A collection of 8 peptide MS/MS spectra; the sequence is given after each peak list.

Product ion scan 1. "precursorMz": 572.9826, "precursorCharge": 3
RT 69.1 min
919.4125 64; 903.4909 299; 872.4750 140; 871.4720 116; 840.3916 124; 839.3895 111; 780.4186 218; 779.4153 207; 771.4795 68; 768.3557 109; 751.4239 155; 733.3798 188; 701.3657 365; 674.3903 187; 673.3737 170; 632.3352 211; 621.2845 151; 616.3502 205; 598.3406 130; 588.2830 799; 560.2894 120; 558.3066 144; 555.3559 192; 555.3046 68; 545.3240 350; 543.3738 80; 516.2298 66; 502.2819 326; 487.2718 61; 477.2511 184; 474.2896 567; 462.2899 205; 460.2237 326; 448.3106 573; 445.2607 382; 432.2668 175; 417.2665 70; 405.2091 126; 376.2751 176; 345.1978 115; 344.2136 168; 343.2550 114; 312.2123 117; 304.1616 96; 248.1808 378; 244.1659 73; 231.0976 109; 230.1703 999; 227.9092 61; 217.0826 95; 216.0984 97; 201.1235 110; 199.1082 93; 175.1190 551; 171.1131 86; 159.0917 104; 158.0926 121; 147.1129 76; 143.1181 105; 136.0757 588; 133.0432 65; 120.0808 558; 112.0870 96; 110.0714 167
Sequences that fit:
- (tmt)-DDQILGLTSQLER (confidence 0.99)
Molecular formula: C70[13C]4H126N19[15N]O26 | Calculated mass: 1715.9257 Da | Precursor mass error: +0.2 ppm | From protein: TBC1 domain family member 2B (TBC1D2B, Q9UPU7) | Observed mass: 1715.926 Da
Annotation: 230.1703 [whole tag], 588.2830 [b3], 175.1190 [y1], 701.3657 [b4], 460.2237 [b2], 903.4909 [y8], 632.3352 [y5], 733.3798 [y6], 673.3737 [a4], 158.0926 [y1-NH3], 560.2894 [a3], 871.4720 [b6], 345.1978 [b1], 112.0870 [R-NH3 immonium], 304.1616 [y2]

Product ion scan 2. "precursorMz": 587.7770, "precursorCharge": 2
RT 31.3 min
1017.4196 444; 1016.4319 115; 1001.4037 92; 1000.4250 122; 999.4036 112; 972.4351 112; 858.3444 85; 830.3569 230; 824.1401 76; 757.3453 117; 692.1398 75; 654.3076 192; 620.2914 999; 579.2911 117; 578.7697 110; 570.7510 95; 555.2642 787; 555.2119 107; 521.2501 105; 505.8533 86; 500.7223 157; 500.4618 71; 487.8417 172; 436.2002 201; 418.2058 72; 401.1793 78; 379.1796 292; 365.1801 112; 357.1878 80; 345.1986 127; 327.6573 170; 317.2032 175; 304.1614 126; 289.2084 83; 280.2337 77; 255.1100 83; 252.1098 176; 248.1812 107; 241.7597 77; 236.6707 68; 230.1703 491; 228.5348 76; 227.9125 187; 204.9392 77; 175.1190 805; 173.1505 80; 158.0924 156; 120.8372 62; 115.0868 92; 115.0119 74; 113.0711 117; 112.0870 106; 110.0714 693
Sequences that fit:
- (tmt)-SMGDHNER (confidence 0.95)
Molecular formula: C43[13C]4H76N15[15N]O17S | Calculated mass: 1173.5400 Da | Precursor mass error: -0.4 ppm | From protein: Midasin (MDN1, Q9NU22) | Observed mass: 1173.539 Da
Annotation: 620.2914 [b4], 175.1190 [y1], 555.2642 [y4], 110.0714 [H immonium], 230.1703 [whole tag], 379.1796 [b5++], 436.2002 [b6++], 252.1098 [HN internal], 317.2032 [b1], 500.7223 [b7++], 158.0924 [y1-NH3], 304.1614 [y2], 1000.4250 [b7], 757.3453 [b5], 972.4351 [a7], 578.7697 [precursor-H2O++], 112.0870 [R-NH3 immonium], 858.3444 [y7], 289.2084 [a1], 401.1793 [y3-NH3], 418.2058 [y3]

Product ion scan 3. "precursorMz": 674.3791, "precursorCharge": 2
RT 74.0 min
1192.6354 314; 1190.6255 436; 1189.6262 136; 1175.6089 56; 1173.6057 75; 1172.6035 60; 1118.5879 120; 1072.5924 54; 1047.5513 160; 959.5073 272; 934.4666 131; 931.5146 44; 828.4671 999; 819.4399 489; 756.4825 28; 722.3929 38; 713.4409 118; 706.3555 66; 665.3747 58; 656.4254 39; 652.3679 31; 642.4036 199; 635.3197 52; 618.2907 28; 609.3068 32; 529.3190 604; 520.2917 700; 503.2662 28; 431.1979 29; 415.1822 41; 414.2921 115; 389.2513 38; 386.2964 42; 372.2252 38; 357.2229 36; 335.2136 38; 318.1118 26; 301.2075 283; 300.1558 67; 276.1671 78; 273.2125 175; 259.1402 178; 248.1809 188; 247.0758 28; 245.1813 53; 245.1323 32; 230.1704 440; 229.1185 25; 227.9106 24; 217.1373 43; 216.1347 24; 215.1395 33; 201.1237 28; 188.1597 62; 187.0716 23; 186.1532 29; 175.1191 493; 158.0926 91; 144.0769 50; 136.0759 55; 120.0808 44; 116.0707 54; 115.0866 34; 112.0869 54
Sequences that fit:
- (tmt)-ALDLADMITR (confidence 0.99)
Molecular formula: C55[13C]4H103N14[15N]O18S | Calculated mass: 1346.7431 Da | Precursor mass error: +0.4 ppm | From protein: DNA ligase 3 (LIG3, P49916) | Observed mass: 1346.744 Da
Annotation: 828.4671 [b6], 520.2917 [y4], 529.3190 [b3], 175.1191 [y1], 819.4399 [y7], 230.1704 [whole tag], 301.2075 [b1], 959.5073 [b7], 642.4036 [b4], 259.1402 [y2-NH3], 273.2125 [a1], 1047.5513 [y9], 934.4666 [y8], 713.4409 [b5], 414.2921 [b2], 158.0926 [y1-NH3], 276.1671 [y2], 300.1558 [DLA internal], 706.3555 [y6], 665.3747 [precursor-H2O++], 1072.5924 [b8], 112.0869 [R-NH3 immonium], 635.3197 [y5], 931.5146 [a7], 217.1373 [MI-CO internal], 386.2964 [a2], 415.1822 [DLAD internal], 389.2513 [y3], 372.2252 [y3-NH3], 215.1395 [IT internal], 245.1323 [MI internal], 431.1979 [LADM internal], 503.2662 [y4-NH3], 201.1237 [LD-CO internal], 247.0758 [DM internal], 618.2907 [y5-NH3], 318.1118 [ADM internal], 229.1185 [LD internal], 187.0716 [AD internal]

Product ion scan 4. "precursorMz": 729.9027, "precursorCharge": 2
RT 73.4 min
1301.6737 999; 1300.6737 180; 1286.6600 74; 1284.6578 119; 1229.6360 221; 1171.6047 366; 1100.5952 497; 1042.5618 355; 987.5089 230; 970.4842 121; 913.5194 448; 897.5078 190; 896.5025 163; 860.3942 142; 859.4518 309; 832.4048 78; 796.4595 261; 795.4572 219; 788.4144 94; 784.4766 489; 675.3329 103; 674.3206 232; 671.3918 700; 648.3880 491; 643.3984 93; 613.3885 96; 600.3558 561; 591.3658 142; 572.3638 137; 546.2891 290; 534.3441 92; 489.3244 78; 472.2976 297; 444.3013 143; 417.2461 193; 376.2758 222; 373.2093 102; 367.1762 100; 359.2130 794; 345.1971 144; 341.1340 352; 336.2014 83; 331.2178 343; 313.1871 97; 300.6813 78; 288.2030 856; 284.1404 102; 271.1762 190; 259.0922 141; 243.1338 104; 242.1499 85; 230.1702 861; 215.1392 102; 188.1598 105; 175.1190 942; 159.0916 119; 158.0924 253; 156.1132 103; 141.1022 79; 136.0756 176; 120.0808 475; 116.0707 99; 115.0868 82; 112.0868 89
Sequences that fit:
- (tmt)-ELQALEEELR (confidence 0.99)
Molecular formula: C60[13C]4H108N15[15N]O22 | Calculated mass: 1457.7929 Da | Precursor mass error: -1.4 ppm | From protein: Tubulin epsilon and delta complex protein 1 (TEDC1, Q86SX3) | Observed mass: 1457.791 Da
Annotation: 175.1190 [y1], 230.1702 [whole tag], 288.2030 [y2], 359.2130 [b1], 671.3918 [b4], 600.3558 [b3], 1100.5952 [y9], 784.4766 [b5], 913.5194 [b6], 1171.6047 [b8], 1042.5618 [b7], 331.2178 [a1], 859.4518 [y7], 472.2976 [b2], 546.2891 [y4], 158.0924 [y1-NH3], 987.5089 [y8], 417.2461 [y3], 271.1762 [y2-NH3], 444.3013 [a2], 259.0922 [EE internal], 572.3638 [a3], 970.4842 [y8-NH3], 243.1338 [LE internal], 675.3329 [y5], 215.1392 [LE-CO internal], 313.1871 [LQA internal], 788.4144 [y6], 643.3984 [a4], 112.0868 [R-NH3 immonium], 242.1499 [LQ internal]

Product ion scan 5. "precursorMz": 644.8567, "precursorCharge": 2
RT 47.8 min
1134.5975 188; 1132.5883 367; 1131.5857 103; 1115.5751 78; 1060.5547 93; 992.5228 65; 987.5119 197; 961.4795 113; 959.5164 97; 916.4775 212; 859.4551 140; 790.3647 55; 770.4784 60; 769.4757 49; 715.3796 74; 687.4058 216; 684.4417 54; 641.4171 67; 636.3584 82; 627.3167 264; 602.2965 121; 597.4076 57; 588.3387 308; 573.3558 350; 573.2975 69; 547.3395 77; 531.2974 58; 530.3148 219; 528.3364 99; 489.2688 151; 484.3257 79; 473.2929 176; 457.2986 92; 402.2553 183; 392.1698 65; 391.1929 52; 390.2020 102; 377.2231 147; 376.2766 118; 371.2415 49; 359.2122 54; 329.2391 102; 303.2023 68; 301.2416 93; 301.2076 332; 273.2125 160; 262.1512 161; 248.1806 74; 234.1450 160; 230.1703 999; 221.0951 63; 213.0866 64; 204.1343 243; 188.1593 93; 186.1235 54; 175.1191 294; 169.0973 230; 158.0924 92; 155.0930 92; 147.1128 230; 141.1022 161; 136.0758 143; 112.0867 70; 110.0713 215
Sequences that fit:
- (tmt)-VQALQEESR (confidence 0.90)
Molecular formula: C51[13C]4H94N15[15N]O19 | Calculated mass: 1287.6986 Da | Precursor mass error: +0.2 ppm | From protein: CREB/ATF bZIP transcription factor (CREBZF, Q9NS37) | Observed mass: 1287.699 Da
Annotation: 230.1703 [whole tag], 175.1191 [y1], 262.1512 [y2], 329.2391 [b1], 528.3364 [b3], 301.2416 [a1], 457.2986 [b2], 158.0924 [y1-NH3], 112.0867 [R-NH3 immonium], 641.4171 [b4], 391.1929 [y3], 769.4757 [b5]

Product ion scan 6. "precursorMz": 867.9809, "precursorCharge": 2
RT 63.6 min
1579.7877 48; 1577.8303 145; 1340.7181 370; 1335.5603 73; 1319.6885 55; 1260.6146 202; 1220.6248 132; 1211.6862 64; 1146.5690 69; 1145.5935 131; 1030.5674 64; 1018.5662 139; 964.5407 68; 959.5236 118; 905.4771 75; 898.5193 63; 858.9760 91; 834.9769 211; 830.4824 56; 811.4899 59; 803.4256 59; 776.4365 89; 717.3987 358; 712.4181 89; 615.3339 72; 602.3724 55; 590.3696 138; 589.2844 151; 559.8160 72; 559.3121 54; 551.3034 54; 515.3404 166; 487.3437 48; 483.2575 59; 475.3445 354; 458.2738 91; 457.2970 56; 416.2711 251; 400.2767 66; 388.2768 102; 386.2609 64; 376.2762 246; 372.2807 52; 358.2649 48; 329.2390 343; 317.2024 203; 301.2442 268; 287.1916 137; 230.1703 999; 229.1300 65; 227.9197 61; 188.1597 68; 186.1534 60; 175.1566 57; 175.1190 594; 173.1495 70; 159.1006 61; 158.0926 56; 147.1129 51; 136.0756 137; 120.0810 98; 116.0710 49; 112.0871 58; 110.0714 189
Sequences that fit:
- (tmt)-SVVSDLEADDVK(tmt) (confidence 0.99)
Molecular formula: C69[13C]8H129N15[15N]2O27 | Calculated mass: 1733.9453 Da | Precursor mass error: +1.1 ppm | From protein: DNA topoisomerase 2-alpha (TOP2A, P11388) | Observed mass: 1733.947 Da
Annotation: 230.1703 [whole tag], 717.3987 [b5], 475.3445 [y2], 416.2711 [b2], 376.2762 [y1], 317.2024 [b1], 1260.6146 [b10], 515.3404 [b3], 1018.5662 [y7], 590.3696 [y3], 1220.6248 [y9], 1145.5935 [b9], 959.5236 [b7], 388.2768 [a2], 858.9760 [precursor-H2O++], 776.4365 [y5], 905.4771 [y6], 1030.5674 [b8], 830.4824 [b6], 1319.6885 [y10], 602.3724 [b4], 487.3437 [a3], 358.2649 [y1-H2O]

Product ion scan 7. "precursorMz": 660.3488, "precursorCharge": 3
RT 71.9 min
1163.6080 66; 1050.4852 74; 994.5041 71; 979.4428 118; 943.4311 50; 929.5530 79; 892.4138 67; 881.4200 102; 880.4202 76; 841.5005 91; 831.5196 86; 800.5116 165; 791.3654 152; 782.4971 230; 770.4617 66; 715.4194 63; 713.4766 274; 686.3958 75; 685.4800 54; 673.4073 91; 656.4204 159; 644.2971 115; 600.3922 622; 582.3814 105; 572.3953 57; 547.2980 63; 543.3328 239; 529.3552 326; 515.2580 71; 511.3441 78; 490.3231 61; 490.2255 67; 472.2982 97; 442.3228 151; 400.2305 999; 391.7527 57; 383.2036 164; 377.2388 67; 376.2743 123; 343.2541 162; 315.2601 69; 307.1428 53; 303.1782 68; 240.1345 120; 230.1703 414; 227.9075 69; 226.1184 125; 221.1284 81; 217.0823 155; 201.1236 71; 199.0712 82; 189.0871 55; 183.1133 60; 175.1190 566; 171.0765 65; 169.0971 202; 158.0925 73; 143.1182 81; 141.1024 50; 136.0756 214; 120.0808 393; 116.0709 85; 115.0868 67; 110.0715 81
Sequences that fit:
- (tmt)-LVSALSEASTFEDPQR (confidence 0.99)
Molecular formula: C83[13C]4H140N21[15N]O30 | Calculated mass: 1978.0210 Da | Precursor mass error: +1.8 ppm | From protein: Sterile alpha motif domain-containing protein 11 (SAMD11, Q96NU1) | Observed mass: 1978.025 Da
Annotation: 400.2305 [y3], 600.3922 [b4], 175.1190 [y1], 230.1703 [whole tag], 120.0808 [F immonium], 529.3552 [b3], 713.4766 [b5], 782.4971 [b6-H2O], 800.5116 [b6], 383.2036 [y3-NH3], 343.2541 [b1], 217.0823 [SE internal], 791.3654 [y6], 442.3228 [b2], 226.1184 [PQ internal], 979.4428 [y8], 644.2971 [y5], 582.3814 [b4-H2O], 199.0712 [SE-H2O internal], 929.5530 [b7], 511.3441 [b3-H2O], 1050.4852 [y9], 158.0925 [y1-NH3], 201.1236 [LS internal], 515.2580 [y4], 315.2601 [a1], 303.1782 [y2], 490.2255 [y8++], 892.4138 [y7], 171.0765 [ST-H2O internal], 183.1133 [LS-H2O internal], 572.3953 [a4], 189.0871 [ST internal], 685.4800 [a5]

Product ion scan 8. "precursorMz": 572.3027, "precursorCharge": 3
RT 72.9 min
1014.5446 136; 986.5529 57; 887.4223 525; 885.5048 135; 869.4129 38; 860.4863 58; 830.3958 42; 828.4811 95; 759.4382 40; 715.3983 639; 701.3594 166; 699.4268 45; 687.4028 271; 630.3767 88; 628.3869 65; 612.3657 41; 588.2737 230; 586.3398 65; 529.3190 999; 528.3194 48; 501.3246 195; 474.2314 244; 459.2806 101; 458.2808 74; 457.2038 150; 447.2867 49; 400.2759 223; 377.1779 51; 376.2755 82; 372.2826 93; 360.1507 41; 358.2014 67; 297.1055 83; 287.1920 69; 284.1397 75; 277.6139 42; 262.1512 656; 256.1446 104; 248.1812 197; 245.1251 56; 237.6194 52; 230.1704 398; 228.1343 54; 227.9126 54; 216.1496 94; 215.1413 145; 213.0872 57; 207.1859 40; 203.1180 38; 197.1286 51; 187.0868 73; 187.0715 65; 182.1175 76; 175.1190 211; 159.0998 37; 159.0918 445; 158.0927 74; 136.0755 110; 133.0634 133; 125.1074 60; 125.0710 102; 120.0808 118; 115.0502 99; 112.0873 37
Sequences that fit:
- (tmt)-AREEIEMHIAMR (confidence 0.90)
Molecular formula: C69[13C]4H124N21[15N]O21S2 | Calculated mass: 1713.8857 Da | Precursor mass error: +0.3 ppm | From protein: RNA-binding E3 ubiquitin-protein ligase MEX3C (MEX3C, Q5U5Q3) | Observed mass: 1713.886 Da
Annotation: 715.3983 [b4], 887.4223 [y7], 230.1704 [whole tag], 687.4028 [a4], 175.1190 [y1], 828.4811 [b5], 158.0927 [y1-NH3], 358.2014 [b4++], 869.4129 [y7-H2O], 112.0873 [R-NH3 immonium]

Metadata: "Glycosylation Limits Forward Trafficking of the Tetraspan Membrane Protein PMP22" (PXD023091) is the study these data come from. The origin of the sample is Homo sapiens. The sample: strain: HEK293; material: cell lysate; treatment: anti-myc co-immunoprecipitation (PMP22 bait); extract: anti-myc immunoprecipitate; method: TMT 6-plex, MudPIT LC-MS/MS. The sample was digested using trypsin. For these spectra the fragmentation method was HCD.